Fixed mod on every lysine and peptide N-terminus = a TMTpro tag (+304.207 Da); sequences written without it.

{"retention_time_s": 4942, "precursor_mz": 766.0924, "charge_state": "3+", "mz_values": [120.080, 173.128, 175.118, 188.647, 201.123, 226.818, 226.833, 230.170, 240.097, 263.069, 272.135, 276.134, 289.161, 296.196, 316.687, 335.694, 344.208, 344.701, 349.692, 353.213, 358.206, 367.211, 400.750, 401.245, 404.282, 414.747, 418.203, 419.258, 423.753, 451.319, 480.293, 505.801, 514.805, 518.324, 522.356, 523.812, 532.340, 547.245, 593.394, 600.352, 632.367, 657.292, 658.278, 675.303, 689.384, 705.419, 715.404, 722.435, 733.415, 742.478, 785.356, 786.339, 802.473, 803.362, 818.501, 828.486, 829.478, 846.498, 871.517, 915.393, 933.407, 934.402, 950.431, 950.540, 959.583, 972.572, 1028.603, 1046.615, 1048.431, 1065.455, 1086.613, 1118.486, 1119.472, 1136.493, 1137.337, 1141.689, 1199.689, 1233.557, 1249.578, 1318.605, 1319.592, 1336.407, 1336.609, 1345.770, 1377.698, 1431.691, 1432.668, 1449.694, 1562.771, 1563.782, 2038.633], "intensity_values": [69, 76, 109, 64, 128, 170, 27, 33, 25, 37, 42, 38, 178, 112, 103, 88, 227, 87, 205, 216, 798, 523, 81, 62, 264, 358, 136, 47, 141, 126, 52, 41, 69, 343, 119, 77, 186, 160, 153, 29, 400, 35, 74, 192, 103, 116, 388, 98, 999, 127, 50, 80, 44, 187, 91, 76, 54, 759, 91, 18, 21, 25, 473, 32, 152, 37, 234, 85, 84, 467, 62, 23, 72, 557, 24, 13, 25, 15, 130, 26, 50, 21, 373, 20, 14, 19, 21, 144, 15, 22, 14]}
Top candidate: NLPIETNIM(+15.99)DLEAAK
Conf.: 0.90
Chemical formula: C88[13C]14H172N20[15N]4O32S
Explained intensity: 12%
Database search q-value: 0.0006
Residues the ladder does not order: P3-I4, D10-L11
Fragment assignments: 451.319: y1, 522.356: y2, 593.394: y3, 722.435: y4, 950.540: y6, 419.258: b1, 532.340: b2, 742.478: b4, 871.517: b5, 972.572: b6, 1086.613: b7, 1199.689: b8, 705.419: y4-NH3, 353.213: y4-NH3^2, 818.501: y5-NH3
Another precursor seems to contribute: VNNTLISLADFQQEENR [z=3] - 175.118: y1, 289.161: y2, 418.203: y3, 518.324: b2, 547.245: y4, 632.367: b3, 675.303: y5, 733.415: b4, 803.362: y6, 846.498: b5, 950.431: y7, 959.583: b6, 1046.615: b7, 1065.455: y8, 1136.493: y9, 1249.578: y10, 1336.609: y11, 1345.770: b10, 1449.694: y12, 1562.771: y13

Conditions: The enzyme used for digestion was trypsin. Recorded on Orbitrap Fusion Lumos.